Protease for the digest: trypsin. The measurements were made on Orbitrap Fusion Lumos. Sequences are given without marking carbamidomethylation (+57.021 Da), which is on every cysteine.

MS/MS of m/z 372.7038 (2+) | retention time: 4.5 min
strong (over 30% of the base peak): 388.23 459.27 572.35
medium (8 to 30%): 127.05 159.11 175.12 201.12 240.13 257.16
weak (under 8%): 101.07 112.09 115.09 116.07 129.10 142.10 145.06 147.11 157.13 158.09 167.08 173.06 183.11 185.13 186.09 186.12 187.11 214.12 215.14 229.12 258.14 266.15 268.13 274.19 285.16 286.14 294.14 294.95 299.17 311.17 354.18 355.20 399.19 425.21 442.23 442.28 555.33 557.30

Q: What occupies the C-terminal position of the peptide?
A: Arginine [R].

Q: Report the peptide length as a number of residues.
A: Residues: 7.

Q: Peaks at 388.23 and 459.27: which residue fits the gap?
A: The step is 71.04; alanine (A) has residue mass 71.04 and matches it.

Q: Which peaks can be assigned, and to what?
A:
imm. R-NH3	112.09
a2	145.06
internal LA-CO	157.13
y1-NH3	158.09
b2	173.06
y1	175.12
internal LA	185.13
internal AN	186.09
internal NV-CO	186.12
internal DL-CO	201.12
internal NV	214.12
internal DL	229.12
y2-NH3	257.16
b3-H2O	268.13
y2	274.19
internal ANV	285.16
b3	286.14
internal LAN	299.17
y3	388.23
y4	459.27
y5	572.35

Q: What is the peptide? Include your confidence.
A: GDLANVR (prob. 0.98)